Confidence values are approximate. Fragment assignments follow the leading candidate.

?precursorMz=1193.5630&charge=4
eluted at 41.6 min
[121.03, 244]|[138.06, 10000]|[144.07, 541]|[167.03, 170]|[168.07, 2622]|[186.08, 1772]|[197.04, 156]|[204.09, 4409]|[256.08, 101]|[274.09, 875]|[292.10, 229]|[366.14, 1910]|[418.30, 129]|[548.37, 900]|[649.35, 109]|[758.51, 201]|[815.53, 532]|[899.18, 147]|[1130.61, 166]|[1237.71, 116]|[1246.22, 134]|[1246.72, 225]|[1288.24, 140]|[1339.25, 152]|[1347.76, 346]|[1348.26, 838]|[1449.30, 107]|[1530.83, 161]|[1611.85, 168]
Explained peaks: 138.06 (ox HexNAc fragment), 144.07 (ox HexNAc fragment), 168.07 (ox HexNAc-2H2O), 186.08 (ox HexNAc-H2O), 204.09 (ox HexNAc), 274.09 (ox NeuAc-H2O), 292.10 (ox NeuAc), 366.14 (ox HexHexNAc), 418.30 (b(1)+), 548.37 (y(2)+), 758.51 (y(4)+), 815.53 (y(5)+), 1130.61 (b(7)-NH3+), 1246.22 (Y0++), 1246.72 (Y0++ iso1), 1347.76 (Y1++), 1348.26 (Y1++ iso1), 1449.30 (Y2++)
Possible identities:
1. (tmtpro)-LHINHNN(HexNAc5Hex6NeuAc1)LTESVGPLPK(tmtpro) at M+1, 90%
PTMs: a TMTpro tag on the N-terminus, an N-glycan of composition HexNAc5Hex6NeuAc1 on N7 and a TMTpro tag on K17
Monoisotopic mass: 4769.2296 Da
Organism: Homo sapiens
Precursor neutral mass: 4770.223 Da (M+1 peak)
Stretches of unproven order: H2-V12, P14-L15, P16-K17

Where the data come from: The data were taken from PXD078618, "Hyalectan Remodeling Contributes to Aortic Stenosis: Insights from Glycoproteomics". Sample origin: Homo sapiens. Guanidine HCl extracts of valve leaflets; reduction, alkylation, trypsin/LysC digestion, C18 cleanup, TMTpro 16plex labelling, HILIC-Z glycopeptide enrichment into 16 fractions; nanoLC C18 on Orbitrap Ascend with HCD-alt-EThcD. Sample conditions: material: aortic valve leaflet; extract: guanidine HCl extract, glycopeptide enriched (HILIC-Z); multiplexed groups: control valve, noncalcified and calcified regions of diseased valve, pooled reference. Protein digestion was performed with trypsin. Note that the data were acquired on Orbitrap Ascend with HCD fragmentation.